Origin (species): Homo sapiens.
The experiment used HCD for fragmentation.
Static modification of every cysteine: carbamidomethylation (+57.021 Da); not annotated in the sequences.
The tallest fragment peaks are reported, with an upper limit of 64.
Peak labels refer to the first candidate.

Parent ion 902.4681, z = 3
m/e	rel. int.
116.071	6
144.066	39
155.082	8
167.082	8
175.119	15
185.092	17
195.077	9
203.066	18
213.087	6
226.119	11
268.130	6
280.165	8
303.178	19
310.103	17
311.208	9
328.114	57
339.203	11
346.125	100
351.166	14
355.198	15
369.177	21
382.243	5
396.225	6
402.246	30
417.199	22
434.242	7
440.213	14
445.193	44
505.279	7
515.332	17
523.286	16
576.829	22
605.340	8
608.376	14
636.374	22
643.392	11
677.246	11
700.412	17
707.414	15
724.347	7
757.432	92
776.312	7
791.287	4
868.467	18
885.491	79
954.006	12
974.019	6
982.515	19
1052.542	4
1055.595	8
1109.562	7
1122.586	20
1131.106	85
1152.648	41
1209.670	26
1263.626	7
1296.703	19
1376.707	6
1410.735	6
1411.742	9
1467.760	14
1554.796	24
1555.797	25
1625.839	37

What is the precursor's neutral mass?
Using (m/z − 1.00728) × 3, the mass is 2704.382 Da.

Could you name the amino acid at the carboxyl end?
Arginine [R].

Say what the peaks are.
116.071 a1
144.066 b1
155.082 int(GP)
167.082 int(PS-18)
175.119 y1
185.092 int(PS)
203.066 int(SD)
213.087 b2-18
226.119 int(GPA)
303.178 y2
328.114 b3-18
339.203 int(LGPA)
346.125 b3
355.198 int(PSLG)
396.225 int(PGIQ)
402.246 y3
417.199 a4
445.193 b4
515.332 y4
523.286 int(PSLGPA)
576.829 y12^2+
605.340 y13^2+
643.392 y6
700.412 y7
724.347 b7-18
757.432 y8
868.467 y9-17
885.491 y9
954.006 y21^2+
982.515 y22^2+
1055.595 y11
1122.586 y25-17^2+
1131.106 y25^2+
1152.648 y12
1209.670 y13
1296.703 y14
1410.735 y15
1411.742 y15 isotope
1467.760 y16
1554.796 y17
1555.797 y17 isotope
1625.839 y18

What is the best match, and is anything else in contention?
- (+42.01)-TSDVPSLGPAIASGNSGPGIQGGGAIVQR [confident, 99%]